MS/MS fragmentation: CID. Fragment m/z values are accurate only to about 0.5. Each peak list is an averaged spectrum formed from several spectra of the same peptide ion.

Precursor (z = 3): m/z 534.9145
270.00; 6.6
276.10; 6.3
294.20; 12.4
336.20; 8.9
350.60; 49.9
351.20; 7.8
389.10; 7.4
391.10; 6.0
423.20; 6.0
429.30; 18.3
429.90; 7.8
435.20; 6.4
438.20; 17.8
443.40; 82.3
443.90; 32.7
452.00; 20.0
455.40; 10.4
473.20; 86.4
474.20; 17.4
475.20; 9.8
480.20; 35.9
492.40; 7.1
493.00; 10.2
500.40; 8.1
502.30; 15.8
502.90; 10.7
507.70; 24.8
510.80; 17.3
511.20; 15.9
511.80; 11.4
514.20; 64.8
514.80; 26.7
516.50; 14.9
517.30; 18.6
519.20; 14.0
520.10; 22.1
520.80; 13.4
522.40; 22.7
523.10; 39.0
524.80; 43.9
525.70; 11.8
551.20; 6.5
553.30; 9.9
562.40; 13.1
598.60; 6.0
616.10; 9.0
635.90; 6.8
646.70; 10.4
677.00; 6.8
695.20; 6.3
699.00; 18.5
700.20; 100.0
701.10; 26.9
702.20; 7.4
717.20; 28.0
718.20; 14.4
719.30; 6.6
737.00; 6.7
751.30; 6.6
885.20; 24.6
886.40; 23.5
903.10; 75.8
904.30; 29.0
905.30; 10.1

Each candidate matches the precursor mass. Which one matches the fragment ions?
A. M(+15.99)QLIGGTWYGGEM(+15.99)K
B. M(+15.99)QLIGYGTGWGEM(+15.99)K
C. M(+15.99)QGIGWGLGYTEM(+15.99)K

A
Series b and y, matched ions: 15 for A, 8 for B and 7 for C.

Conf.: 0.99
Fragment ions: 700.20 -> y6+, 350.60 -> y6++ or b7-H2O++, 524.80 -> b9-H2O++, 523.10 -> y9++, 480.20 -> y4+, 443.90 -> y7++, 717.20 -> b7+, 701.10 -> y6+ iso1, 520.10 -> y5-NH3+, 502.30 -> b4+, 718.20 -> b7+ iso1, 519.20 -> y5-H2O+, 562.40 -> b10++, 294.20 -> y2+, 553.30 -> b10-H2O++, 616.10 -> b6+, 389.10 -> b3+, 551.20 -> y10++, 423.20 -> y3+